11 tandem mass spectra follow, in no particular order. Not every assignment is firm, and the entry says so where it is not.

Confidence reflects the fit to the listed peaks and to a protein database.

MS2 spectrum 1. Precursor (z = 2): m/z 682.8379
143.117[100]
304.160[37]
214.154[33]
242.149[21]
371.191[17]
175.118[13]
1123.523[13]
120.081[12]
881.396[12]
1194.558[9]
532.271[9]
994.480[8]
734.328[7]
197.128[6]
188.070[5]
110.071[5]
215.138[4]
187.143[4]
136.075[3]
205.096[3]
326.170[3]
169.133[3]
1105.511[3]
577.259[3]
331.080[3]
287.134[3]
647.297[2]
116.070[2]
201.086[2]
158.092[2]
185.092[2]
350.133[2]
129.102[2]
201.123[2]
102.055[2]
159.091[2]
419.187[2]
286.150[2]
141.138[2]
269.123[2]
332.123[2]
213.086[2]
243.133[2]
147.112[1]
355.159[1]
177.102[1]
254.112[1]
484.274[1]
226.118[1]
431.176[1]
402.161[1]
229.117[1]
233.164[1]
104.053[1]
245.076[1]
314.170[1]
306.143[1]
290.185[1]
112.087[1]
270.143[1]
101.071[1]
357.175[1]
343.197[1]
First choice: [Carbamidomethyl]-IAELFSDLDER (0.85)
Chemical formula: C59H93N15O22
Calculated mass: 1363.6620 Da
Error: -0.5 ppm
Source protein: Serine (or cysteine) proteinase inhibitor, clade A, member 3C (Serpina3c, A0A0G2JSK1)
Order not shown by the fragments: none
Interpreted peaks:
E immonium 102.055
R-NH3 immonium 112.087
F immonium 120.081
a1 143.117
y1-NH3 158.092
y1 175.118
internal AE 201.086
internal DL-CO 201.123
a2 214.154
internal EL-CO 215.138
internal DL 229.117
b2 242.149
internal EL 243.133
internal DE 245.076
y2-H2O 286.150
y2-NH3 287.134
y2 304.160
internal AEL 314.170
internal FSD-H2O 332.123
a3 343.197
internal FSD 350.133
b3 371.191
y3-NH3 402.161
y3 419.187
internal SDLD 431.176
b4 484.274
y4 532.271
y5 647.297
y6 734.328
y7 881.396
y8 994.480
y9-H2O 1105.511
y9 1123.523
y10 1194.558

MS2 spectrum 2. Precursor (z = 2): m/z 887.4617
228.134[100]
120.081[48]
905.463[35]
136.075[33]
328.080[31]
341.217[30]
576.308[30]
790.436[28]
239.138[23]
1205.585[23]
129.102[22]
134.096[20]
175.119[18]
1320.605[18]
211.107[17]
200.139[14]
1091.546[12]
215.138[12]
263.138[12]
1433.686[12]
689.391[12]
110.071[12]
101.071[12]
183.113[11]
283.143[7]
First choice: LNLLDNWDTLGSTVGR (0.99)
Chemical formula: C77H124N22O26
Calculated mass: 1772.9057 Da
Error: +1.8 ppm
Source protein: Apolipoprotein A-I (Apoa1, P04639)
Order not shown by the fragments: L1-N2, G11-G15
Interpreted peaks:
y1 175.119
a2 200.139
b2-NH3 211.107
internal TL 215.138
b2 228.134
b3 341.217
y6 576.308
y7 689.391
y8 790.436
y9 905.463
y10 1091.546
y11 1205.585
y12 1320.605
y13 1433.686

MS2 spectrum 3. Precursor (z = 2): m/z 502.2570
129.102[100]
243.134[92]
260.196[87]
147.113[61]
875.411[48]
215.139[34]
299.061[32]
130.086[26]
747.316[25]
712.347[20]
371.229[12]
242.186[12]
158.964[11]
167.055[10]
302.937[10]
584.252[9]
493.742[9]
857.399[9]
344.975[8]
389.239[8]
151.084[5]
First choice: KYEATLEK plus a sodium ion in place of a proton (+21.982 Da), site not determined (0.85)
Source protein: Albumin (Alb, P02770)
Interpreted peaks:
y1-H2O 129.102
y1-NH3 130.086
y1 147.113
y3-H2O 371.229
y3 389.239
p-NH3++ 493.742
y6 712.347
b7 857.399
y7 875.411

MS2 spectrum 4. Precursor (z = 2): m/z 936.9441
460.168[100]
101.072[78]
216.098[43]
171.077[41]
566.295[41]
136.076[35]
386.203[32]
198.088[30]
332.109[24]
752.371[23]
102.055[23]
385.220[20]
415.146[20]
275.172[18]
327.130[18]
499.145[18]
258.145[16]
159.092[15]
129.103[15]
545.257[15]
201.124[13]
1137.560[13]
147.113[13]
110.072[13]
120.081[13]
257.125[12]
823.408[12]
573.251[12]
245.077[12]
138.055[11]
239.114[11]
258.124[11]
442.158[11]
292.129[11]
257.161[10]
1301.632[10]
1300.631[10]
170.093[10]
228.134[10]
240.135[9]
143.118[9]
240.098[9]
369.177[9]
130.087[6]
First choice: [Carbamidomethyl]-ASEDIYSNLAWYQQK (0.65)
Interpreted peaks:
a1 101.072
E immonium 102.055
y1-H2O 129.103
y1-NH3 130.087
Y immonium 136.076
y1 147.113
W immonium 159.092
b2-H2O 198.088
b2 216.098
internal NL 228.134
internal ED 245.077
internal QQ 257.125
y2-H2O 257.161
internal AW 258.124
y2-NH3 258.145
y2 275.172
internal YQ 292.129
b3-H2O 327.130
internal SED 332.109
y3-H2O 385.220
y3-NH3 386.203
b4-H2O 442.158
b4 460.168
a5 545.257
y4 566.295
b5 573.251
y5 752.371
y6 823.408
y9 1137.560
y10 1300.631
y10 iso1 1301.632

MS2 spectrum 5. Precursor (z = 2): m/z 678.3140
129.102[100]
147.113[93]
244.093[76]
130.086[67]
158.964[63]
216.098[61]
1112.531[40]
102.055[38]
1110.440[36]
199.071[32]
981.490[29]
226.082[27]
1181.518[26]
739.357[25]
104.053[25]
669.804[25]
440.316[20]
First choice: NEMNKDLENVK + a sodium ion in place of a proton (+21.982 Da) (site open) (0.90)
Source protein: Apolipoprotein A-I (Apoa1, P04639)
Interpreted peaks:
E immonium 102.055
M immonium 104.053
y1-H2O 129.102
y1-NH3 130.086
y1 147.113
a2 216.098
b2-H2O 226.082
b2 244.093
p-NH3++ 669.804
y6 739.357
y8 981.490
b9 1110.440
y9 1112.531

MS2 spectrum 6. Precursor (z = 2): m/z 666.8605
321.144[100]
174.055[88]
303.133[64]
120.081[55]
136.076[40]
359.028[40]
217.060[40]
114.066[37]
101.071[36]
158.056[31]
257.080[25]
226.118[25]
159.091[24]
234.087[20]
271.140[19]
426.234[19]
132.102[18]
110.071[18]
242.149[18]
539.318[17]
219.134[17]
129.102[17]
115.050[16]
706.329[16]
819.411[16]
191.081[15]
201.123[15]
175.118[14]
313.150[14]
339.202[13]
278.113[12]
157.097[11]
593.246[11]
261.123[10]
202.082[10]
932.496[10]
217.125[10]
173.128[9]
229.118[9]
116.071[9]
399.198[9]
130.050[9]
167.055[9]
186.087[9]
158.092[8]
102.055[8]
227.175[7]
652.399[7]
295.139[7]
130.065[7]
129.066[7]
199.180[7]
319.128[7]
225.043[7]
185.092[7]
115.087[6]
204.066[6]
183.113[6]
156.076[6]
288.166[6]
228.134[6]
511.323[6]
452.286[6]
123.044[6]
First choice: SPQLLIYNANSL (0.90)
Chemical formula: C60H97N15O19
Calculated mass: 1331.7085 Da
Error: -1.6 ppm
Order not shown by the fragments: S1-P2, Y7-N10
Interpreted peaks:
Q immonium 101.071
y1 132.102
Y immonium 136.076
a2 157.097
b2 185.092
y2-H2O 201.123
y2 219.134
b3-H2O 295.139
b3 313.150
b4 426.234
a5 511.323
b5 539.318
b6 652.399

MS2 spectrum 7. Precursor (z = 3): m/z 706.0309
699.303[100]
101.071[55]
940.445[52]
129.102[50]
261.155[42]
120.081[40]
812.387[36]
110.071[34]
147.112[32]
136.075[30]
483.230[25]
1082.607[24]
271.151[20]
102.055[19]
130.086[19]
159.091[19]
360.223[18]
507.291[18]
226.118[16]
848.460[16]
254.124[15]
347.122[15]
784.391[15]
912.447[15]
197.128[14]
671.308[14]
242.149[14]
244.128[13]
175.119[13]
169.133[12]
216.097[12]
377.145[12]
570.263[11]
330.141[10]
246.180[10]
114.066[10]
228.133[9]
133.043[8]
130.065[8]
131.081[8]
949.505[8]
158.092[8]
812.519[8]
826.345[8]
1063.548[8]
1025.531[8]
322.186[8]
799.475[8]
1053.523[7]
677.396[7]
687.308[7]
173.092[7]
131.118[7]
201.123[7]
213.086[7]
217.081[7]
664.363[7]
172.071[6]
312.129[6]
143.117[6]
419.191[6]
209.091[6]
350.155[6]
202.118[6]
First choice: NRPDSELQLNTGNGLFVNK (0.99)
Chemical formula: C90H146N28O31
Calculated mass: 2115.0709 Da
Error: -0.0 ppm
Order not shown by the fragments: N1-R2, P3-D4, G12-N13, G14-L15
Interpreted peaks:
Q immonium 101.071
E immonium 102.055
F immonium 120.081
y1-H2O 129.102
y1-NH3 130.086
y2++ 131.081
y1 147.112
internal GN 172.071
internal PD 213.086
internal NT 216.097
internal SE 217.081
internal LN 228.133
internal LQ 242.149
y2-NH3 244.128
b2-NH3 254.124
y2 261.155
b2 271.151
internal TGNG 330.141
b6++ 350.155
y3 360.223
b4 483.230
y4 507.291
b5 570.263
a6 671.308
y6 677.396
b6 699.303
a7 784.391
b7 812.387
y8 848.460
a8 912.447
b8 940.445
y9 949.505
a9 1025.531
b9 1053.523
y10 1063.548

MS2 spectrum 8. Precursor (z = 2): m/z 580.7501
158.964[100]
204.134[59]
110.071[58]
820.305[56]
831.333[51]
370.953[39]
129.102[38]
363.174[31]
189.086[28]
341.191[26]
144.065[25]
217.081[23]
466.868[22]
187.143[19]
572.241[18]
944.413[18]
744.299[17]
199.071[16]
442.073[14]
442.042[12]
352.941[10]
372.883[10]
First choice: DTLSHEDHGK with a sodium ion in place of a proton (+21.982 Da); the site is not settled (0.90)
Source protein: Serine protease inhibitor A3L (Serpina3l, P05544)
Interpreted peaks:
H immonium 110.071
y1-H2O 129.102
a2 189.086
b2-H2O 199.071
y2 204.134
b2 217.081
y3 341.191
p-NH3++ 572.241
y6 744.299
b7 820.305
y7 831.333
y8 944.413

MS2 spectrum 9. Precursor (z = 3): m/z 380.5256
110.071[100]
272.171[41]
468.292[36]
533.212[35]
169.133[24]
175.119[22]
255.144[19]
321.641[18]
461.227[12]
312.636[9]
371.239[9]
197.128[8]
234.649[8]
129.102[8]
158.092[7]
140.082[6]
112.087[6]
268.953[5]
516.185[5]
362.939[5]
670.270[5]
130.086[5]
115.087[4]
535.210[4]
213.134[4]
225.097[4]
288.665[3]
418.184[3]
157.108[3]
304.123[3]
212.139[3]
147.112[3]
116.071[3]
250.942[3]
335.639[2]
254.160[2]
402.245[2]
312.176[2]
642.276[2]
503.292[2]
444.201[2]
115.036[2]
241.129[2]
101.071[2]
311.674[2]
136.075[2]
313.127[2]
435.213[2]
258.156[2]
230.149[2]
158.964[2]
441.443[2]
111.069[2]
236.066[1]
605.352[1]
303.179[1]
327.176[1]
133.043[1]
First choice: RTC[Carbamidomethyl]DHPVPR isolated at M+2 (0.99)
Chemical formula: C46H76N18O14S
Calculated mass: 1136.5509 Da
Source protein: Complement factor properdin (Cfp, A0ABZ3NNK5)
Order not shown by the fragments: R1-T2
Interpreted peaks:
H immonium 110.071
R-NH3 immonium 112.087
C(cam) immonium 133.043
y1-H2O 157.108
y1-NH3 158.092
internal PV-CO 169.133
y1 175.119
internal PV 197.128
y4++ 234.649
b2-NH3 241.129
y2-H2O 254.160
y2-NH3 255.144
b2 258.156
y2 272.171
y5++ 303.179
b5++ 335.639
y3 371.239
b3 418.184
y4 468.292
b4-NH3 516.185
b4 533.212
y5 605.352
a5 642.276
b5 670.270

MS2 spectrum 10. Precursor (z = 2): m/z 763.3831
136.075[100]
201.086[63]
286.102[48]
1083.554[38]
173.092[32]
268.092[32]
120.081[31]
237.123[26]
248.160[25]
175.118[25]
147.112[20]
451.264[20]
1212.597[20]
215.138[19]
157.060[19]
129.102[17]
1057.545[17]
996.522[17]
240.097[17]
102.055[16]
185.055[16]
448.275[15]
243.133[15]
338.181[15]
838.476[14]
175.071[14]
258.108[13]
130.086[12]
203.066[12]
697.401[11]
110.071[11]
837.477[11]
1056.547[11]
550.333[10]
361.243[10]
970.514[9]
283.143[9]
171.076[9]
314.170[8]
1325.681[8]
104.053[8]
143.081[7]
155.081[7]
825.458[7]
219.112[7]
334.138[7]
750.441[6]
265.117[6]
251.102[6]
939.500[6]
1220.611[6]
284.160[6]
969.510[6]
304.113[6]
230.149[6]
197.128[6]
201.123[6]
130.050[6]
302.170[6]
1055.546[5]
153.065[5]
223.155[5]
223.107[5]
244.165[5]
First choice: AELESGNQFVLYR (0.99)
Chemical formula: C68H104N18O22
Calculated mass: 1524.7573 Da
Error: -3.7 ppm
Order not shown by the fragments: A1-E2
Interpreted peaks:
E immonium 102.055
F immonium 120.081
Y immonium 136.075
a2 173.092
y1 175.118
b2 201.086
internal EL-CO 215.138
internal EL 243.133
b3 314.170
y2 338.181
y3 451.264
y4 550.333
y5 697.401
y6 825.458
y7 939.500
y8 996.522
y9 1083.554
y10 1212.597
y11 1325.681

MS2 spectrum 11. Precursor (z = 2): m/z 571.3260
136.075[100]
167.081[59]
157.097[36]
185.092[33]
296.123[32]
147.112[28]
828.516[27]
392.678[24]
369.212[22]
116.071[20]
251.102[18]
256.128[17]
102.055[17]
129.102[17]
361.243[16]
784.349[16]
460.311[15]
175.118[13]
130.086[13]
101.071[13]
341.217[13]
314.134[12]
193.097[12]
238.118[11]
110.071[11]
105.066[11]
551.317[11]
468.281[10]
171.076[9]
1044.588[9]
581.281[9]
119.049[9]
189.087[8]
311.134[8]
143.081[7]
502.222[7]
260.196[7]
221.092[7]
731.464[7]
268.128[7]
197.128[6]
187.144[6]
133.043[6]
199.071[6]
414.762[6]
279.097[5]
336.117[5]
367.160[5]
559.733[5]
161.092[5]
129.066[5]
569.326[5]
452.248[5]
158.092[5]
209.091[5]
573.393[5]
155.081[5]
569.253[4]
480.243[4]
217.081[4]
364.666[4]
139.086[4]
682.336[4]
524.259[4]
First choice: PSEPSAIVTIK (0.99)
Chemical formula: C51H88N12O17
Calculated mass: 1140.6390 Da
Error: -1.4 ppm
Source protein: Alpha-1B-glycoprotein (A1bg, Q9EPH1)
Order not shown by the fragments: S5-A6
Interpreted peaks:
E immonium 102.055
y1-H2O 129.102
y1-NH3 130.086
y1 147.112
a2 157.097
b2-H2O 167.081
b2 185.092
internal PSA-H2O 238.118
internal PSA 256.128
y2 260.196
b3-H2O 296.123
b3 314.134
y3 361.243
internal PSAI 369.212
y8++ 414.762
y4 460.311
internal PSAIV 468.281
b6 569.253
internal PSAIVT 569.326
y5 573.393
b7 682.336
y7 731.464
y8 828.516
y10 1044.588

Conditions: The sample under study is from Rattus norvegicus. The study defines the protein composition of scent marks deposited by female rats and compares it with voided urine and clitoral gland extracts to identify the tissue origin of scent proteins. Samples come from Brown Norway and Wistar Han laboratory females and from wild-caught females, and were analysed by label-free quantitative proteomics. For digestion, trypsin was used.